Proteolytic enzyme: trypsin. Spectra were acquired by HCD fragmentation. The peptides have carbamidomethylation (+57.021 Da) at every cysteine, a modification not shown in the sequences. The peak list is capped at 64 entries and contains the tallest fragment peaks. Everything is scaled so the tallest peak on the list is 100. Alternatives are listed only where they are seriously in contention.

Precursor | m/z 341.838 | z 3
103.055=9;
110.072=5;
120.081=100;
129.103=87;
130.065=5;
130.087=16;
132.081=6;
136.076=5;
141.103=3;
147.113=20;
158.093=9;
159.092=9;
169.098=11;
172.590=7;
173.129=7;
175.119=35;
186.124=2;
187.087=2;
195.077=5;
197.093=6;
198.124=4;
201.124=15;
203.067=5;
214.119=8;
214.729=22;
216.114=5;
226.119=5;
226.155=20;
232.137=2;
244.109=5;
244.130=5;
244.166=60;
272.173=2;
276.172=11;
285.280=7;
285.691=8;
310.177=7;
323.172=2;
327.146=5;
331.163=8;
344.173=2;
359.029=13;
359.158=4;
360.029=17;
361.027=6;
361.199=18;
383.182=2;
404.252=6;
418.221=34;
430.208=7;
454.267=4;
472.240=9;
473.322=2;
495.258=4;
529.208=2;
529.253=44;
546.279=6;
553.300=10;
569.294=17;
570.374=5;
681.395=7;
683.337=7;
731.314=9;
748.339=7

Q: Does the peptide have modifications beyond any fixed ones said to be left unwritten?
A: No, nothing to report.

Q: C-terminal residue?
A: R, arginine.

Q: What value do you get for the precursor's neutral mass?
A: The neutral mass is 1022.492 Da, from (m/z − 1.00728) × 3.

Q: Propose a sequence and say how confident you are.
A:
1) FKSDQGWR (prob. 0.99)

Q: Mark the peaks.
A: [(175.119, "y(1)"), (361.199, "y(2)"), (418.221, "y(3)"), (546.279, "y(4)"), (748.339, "y(6)"), (276.172, "b(2)"), (158.093, "y(1)-NH3"), (344.173, "y(2)-NH3"), (172.590, "y(2)-NH3^2"), (529.253, "y(4)-NH3"), (731.314, "y(6)-NH3"), (430.208, "y(7)-NH3^2"), (331.163, "int KSD"), (120.081, "imm(F)"), (159.092, "imm(W)")]

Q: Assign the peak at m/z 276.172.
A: m/z 276.172 is b(2): the first 2 residues (FK), charge 1+.

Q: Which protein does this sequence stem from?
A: SWI/SNF complex subunit SMARCC2 (SMARCC2, Q8TAQ2, Homo sapiens), residues 100 to 107 (not unique: other genes encoding it, 1).

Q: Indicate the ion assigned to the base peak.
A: The signal at m/z 120.081 is annotated imm(F): the immonium ion of phenylalanine.